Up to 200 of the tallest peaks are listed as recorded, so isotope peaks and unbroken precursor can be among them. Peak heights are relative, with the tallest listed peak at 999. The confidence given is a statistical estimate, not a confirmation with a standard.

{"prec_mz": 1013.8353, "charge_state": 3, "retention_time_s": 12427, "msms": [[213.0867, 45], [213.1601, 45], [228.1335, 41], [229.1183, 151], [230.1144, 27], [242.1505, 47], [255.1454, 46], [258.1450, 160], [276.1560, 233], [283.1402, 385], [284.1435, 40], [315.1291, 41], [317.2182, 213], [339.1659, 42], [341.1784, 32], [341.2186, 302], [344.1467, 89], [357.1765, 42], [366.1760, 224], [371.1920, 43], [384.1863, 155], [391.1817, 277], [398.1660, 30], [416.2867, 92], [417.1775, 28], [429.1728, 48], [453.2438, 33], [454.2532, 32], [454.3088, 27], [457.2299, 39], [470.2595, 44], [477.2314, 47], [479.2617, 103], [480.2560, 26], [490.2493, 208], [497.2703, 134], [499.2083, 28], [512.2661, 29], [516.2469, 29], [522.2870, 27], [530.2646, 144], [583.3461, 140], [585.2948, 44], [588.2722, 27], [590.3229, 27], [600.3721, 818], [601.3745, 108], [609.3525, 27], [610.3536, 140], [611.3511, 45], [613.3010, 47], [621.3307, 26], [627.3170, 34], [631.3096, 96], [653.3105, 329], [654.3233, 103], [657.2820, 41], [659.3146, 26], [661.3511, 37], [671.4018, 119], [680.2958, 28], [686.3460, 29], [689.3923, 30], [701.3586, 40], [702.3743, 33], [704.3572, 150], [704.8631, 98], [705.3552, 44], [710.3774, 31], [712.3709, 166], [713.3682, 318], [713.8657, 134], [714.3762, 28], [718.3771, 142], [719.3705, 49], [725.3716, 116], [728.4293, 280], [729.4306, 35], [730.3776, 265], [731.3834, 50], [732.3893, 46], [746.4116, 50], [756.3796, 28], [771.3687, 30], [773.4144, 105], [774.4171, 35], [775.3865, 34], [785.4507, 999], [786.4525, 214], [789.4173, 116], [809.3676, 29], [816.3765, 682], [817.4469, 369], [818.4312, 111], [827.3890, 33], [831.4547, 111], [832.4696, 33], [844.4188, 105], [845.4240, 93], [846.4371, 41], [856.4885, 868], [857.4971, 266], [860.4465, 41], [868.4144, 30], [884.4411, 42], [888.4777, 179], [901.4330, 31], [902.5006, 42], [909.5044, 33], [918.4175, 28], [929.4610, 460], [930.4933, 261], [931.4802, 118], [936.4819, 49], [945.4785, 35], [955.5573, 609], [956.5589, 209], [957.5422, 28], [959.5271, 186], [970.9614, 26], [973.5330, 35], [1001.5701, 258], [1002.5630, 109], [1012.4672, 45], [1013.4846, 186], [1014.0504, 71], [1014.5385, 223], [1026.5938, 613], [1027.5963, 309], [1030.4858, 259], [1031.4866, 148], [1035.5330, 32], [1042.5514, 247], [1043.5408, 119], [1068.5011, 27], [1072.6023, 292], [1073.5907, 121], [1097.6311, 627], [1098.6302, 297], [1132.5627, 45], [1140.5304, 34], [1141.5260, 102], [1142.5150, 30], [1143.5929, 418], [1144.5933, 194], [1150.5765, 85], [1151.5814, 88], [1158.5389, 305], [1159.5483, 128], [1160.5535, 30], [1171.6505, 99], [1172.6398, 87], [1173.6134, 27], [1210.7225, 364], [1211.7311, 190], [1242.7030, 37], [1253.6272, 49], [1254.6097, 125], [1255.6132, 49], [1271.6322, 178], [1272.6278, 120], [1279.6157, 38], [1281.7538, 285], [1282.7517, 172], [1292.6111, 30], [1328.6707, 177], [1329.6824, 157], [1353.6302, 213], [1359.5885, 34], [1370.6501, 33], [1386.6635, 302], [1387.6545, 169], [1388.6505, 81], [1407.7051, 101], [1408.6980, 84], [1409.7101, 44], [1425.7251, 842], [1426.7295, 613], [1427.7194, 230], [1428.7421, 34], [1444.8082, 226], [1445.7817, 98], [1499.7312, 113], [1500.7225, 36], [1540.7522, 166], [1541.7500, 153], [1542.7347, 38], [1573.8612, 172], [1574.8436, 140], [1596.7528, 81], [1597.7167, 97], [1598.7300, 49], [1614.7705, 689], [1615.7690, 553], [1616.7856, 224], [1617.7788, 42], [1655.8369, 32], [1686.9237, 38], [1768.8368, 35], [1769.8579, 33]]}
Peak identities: y2-H2O+ 258.1450 | y2+ 276.1560 | PGQ internal 283.1402 | PGQ internal isotope 284.1435 | GEQ internal 315.1291 | DLD internal 344.1467 | b6-NH3++ 357.1765 | EQL internal 371.1920 | PGQT internal 384.1863 | y3+ 391.1817 | DPGQ internal 398.1660 | b3+ 417.1775 | NGEQ internal 429.1728 | LDLD internal 457.2299 | QLDL internal 470.2595 | y4+ 490.2493 | PGQTL internal 497.2703 | b4+ 530.2646 | PGQTLI internal 610.3536 | PGQTLI internal isotope 611.3511 | b5-H2O+ 613.3010 | b11-H2O++ 627.3170 | b5+ 631.3096 | y5+ 653.3105 | y12-H2O++ 704.3572 | y12-H2O++ isotope 704.8631 | b6-H2O+ 712.3709 | y12++ 713.3682 | y12++ isotope 713.8657 | b6+ 730.3776 | b6+ isotope 731.3834 | b6+ 2nd isotope 732.3893 | y6+ 816.3765 | b7-NH3+ 827.3890 | b7+ 844.4188 | b7+ isotope 845.4240 | b8+ 901.4330 | y7+ 929.4610 | b9+ 1030.4858 | b9+ isotope 1031.4866 | y8+ 1042.5514 | b10-H2O+ 1140.5304 | b10-NH3+ 1141.5260 | y9+ 1143.5929 | y9+ isotope 1144.5933 | b10+ 1158.5389 | b10+ isotope 1159.5483 | b10+ 2nd isotope 1160.5535 | b11-H2O+ 1253.6272 | b11-NH3+ 1254.6097 | b11-NH3+ isotope 1255.6132 | b11+ 1271.6322 | b11+ isotope 1272.6278 | y11+ 1328.6707 | y11+ isotope 1329.6824 | b12+ 1386.6635 | y12-H2O+ 1407.7051 | y12-H2O+ isotope 1408.6980 | y12-H2O+ 2nd isotope 1409.7101 | y12+ 1425.7251 | y12+ isotope 1426.7295 | b13+ 1499.7312 | b13+ isotope 1500.7225 | y13+ 1540.7522 | y13+ isotope 1541.7500 | b14-H2O+ 1596.7528 | b14-NH3+ 1597.7167 | b14-NH3+ isotope 1598.7300 | b14+ 1614.7705 | b14+ isotope 1615.7690 | b14+ 2nd isotope 1616.7856 | b14+ 3rd isotope 1617.7788 | b16+ 1768.8368
Proposed peptides:
#1 [+42.0106]-KMDLTVNGEQLDLDPGQTLIYYVDEK	99%
Mass error: +1.5 ppm
Bond coverage: 22 of 25
Organism: Homo sapiens
Precursor neutral mass: 3038.484 Da

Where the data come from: Sampled organism(s): Homo sapiens. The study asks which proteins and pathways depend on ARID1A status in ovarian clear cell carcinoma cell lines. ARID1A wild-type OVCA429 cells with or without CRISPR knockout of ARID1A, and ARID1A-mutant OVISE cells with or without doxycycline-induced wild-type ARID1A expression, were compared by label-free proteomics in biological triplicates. Recorded for this sample: strain: OVISE; material: cultured cells; genotype: ARID1A mutant with tet-inducible wild-type ARID1A; treatment: vehicle (DMSO); time: 96 h; medium: RPMI 1640 with 10% fetal calf serum. Enzyme used for proteolysis: trypsin. Frag. method: HCD.